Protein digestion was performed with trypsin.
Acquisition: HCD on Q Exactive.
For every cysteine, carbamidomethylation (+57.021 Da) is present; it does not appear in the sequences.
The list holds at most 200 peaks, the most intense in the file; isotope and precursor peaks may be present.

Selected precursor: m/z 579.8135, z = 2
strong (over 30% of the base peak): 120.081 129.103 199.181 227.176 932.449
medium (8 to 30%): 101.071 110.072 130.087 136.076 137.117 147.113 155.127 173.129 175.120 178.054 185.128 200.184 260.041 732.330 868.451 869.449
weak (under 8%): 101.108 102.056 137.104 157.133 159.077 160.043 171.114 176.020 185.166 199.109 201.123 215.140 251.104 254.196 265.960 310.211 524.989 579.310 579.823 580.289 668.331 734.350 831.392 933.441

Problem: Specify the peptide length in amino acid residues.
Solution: Its length is 10 residues.

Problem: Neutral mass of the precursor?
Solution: With 1.00728 as the proton mass, (m/z − 1.00728) × 2 = 1157.612 Da.

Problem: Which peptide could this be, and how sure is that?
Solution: {"IITVSM(+15.99)EDVK(+8.01)": 0.99}

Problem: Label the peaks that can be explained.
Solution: immonium E = 102.056; y1-H2O = 137.117; y1 = 155.127; a2 = 199.181; a2 isotope = 200.184; b2 = 227.176; y2 = 254.196; b3-H2O = 310.211; y6-CH4SO = 668.331; y6 = 732.330; y7 = 831.392; y8-CH4SO = 868.451; y8-CH4SO isotope = 869.449; y8 = 932.449